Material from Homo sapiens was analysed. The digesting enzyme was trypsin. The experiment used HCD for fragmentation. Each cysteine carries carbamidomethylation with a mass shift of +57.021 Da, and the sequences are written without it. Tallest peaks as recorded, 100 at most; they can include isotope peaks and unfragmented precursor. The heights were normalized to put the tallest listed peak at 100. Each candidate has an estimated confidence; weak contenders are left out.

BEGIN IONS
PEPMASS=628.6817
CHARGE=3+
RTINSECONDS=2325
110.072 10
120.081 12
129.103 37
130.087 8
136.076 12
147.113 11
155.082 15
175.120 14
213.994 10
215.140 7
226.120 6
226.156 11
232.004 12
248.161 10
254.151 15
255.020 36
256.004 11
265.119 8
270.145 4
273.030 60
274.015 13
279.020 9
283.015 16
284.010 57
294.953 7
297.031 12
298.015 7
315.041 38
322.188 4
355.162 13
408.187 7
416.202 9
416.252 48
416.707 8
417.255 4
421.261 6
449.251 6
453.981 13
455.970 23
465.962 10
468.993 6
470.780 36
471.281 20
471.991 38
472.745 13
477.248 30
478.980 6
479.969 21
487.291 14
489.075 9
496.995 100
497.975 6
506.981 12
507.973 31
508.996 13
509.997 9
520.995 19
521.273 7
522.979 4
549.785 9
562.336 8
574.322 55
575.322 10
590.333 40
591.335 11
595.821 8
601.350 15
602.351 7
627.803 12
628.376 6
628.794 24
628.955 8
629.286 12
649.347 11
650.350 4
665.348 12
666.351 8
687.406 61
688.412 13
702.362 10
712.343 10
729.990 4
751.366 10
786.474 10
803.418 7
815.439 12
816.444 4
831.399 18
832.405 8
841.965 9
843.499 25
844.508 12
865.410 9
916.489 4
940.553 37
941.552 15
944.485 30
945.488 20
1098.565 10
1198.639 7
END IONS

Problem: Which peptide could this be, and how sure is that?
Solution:
- IPEHLPQEPGVLSAPATK (near certain)

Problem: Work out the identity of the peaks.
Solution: 147.113 y1+, 248.161 y2+, 416.252 y4+, 487.291 y5+, 574.322 y6+, 687.406 y7+, 786.474 y8+, 843.499 y9+, 940.553 y10+, 470.780 y10++, 477.248 b4+, 590.333 b5+, 815.439 b7+, 944.485 b8+, 472.745 b8++, 521.273 b9++, 1098.565 b10+, 549.785 b10++, 129.103 y1-H2O+, 130.087 y1-NH3+, 449.251 a4+, 562.336 a5+, 916.489 a8+, 254.151 internal PGV, 270.145 internal PAT, 355.162 internal PQE, 702.362 internal PEHLPQ, 110.072 imm(H), 417.255 y4+ 13C, 471.281 y10++ 13C, 575.322 y6+ 13C, 591.335 b5+ 13C, 688.412 y7+ 13C, 816.444 b7+ 13C, 844.508 y9+ 13C, 941.552 y10+ 13C, 945.488 b8+ 13C

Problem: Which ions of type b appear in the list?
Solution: b4, b5, b7, b8, b9 and b10.

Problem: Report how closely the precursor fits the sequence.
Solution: theoretical_mz=628.6790; error=+4.2 ppm.

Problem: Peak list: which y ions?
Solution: y1, y2, y4, y5, y6, y7, y8, y9 and y10.

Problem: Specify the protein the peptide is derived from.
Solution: AF4/FMR2 family member 3 (AFF3, P51826), residues 778 to 795.